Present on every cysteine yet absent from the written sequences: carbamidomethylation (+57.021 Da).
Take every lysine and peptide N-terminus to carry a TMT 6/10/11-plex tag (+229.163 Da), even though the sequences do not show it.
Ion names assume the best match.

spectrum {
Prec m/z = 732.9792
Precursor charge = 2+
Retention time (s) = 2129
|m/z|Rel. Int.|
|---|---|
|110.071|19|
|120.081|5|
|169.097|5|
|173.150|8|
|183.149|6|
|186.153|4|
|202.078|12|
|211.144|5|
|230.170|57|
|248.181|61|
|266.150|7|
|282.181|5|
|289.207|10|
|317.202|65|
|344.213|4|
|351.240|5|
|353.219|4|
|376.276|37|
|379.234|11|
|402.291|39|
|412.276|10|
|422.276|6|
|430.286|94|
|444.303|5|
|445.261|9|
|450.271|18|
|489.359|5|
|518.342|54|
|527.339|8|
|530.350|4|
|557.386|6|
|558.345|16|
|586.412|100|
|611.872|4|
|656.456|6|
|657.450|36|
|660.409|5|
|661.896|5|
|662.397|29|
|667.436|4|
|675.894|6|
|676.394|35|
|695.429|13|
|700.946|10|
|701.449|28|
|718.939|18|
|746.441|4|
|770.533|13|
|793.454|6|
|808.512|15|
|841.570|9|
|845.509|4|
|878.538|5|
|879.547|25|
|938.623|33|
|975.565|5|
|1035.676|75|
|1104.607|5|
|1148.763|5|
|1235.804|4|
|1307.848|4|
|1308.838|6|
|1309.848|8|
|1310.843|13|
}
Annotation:
586.412	y_3
430.286	b_2
1035.676	y_8
317.202	b_1
230.170	intact tag
518.342	y_8^2
402.291	a_2
376.276	y_1
657.450	y_4
938.623	y_7
879.547	b_7
450.271	PPALA internal
808.512	b_6
770.533	y_5
695.429	b_5
379.234	LPPA internal
412.276	b_2-H2O
289.207	a_1
841.570	y_6
527.339	b_3
266.150	PPA internal
183.149	LP-CO internal
169.097	PA internal
282.181	PAL internal
1148.763	y_9
489.359	y_2
211.144	LP internal
353.219	PALA internal
667.436	a_5
Top hit: SLPPALAPIK (prob. 99%)
Calculated mass: 1463.9481 Da; Precursor error: -2.9 ppm; Intensity explained: 67%; Observed mass: 1463.944 Da; Termini: one end was not made by the enzyme; Order taken from the database: none

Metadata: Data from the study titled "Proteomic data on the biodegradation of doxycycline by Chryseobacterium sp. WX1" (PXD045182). Taxonomy: Chryseobacterium sp. P567. Sample details: strain: WX1; material: cells; time: 24 h; medium: doxycycline degradation medium. Proteolysis: trypsin. Spectra were acquired by HCD fragmentation; the instrument was Orbitrap Exploris 480.